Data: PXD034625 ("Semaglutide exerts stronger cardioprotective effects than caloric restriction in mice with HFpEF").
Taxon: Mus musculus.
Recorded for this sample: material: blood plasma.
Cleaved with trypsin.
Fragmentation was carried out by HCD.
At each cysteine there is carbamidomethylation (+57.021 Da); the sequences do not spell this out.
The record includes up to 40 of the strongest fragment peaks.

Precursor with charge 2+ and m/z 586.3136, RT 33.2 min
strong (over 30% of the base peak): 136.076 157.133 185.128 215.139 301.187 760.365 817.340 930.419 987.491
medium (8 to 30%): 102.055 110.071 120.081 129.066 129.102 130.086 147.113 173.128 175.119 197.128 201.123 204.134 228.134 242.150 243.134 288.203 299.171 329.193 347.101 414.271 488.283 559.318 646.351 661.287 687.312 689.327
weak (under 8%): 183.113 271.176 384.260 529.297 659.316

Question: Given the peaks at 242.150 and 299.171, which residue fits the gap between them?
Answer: The residue matching the gap of 57.021 is glycine (G), residue mass 57.021.

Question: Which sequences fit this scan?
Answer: ALGGLACDLPGK
Probability: 99%

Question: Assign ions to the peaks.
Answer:
y1 +K	147.11
y2 +G	204.13
y3 +P	301.19
y4 +L	414.27
y5 +D	529.30
y6 +C	689.33
y7 +A	760.37
y10 +GGL	987.49
b2 +AL	185.13
b3 +G	242.15
b4 +G	299.17
y1-H2O	129.10
y1-NH3	130.09
a2	157.13
a4	271.18
internal-LGG	228.13
internal-ACD	347.10

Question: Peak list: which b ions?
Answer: b2, b3 and b4.

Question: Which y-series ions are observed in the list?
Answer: y1, y2, y3, y4, y5, y6, y7 and y10.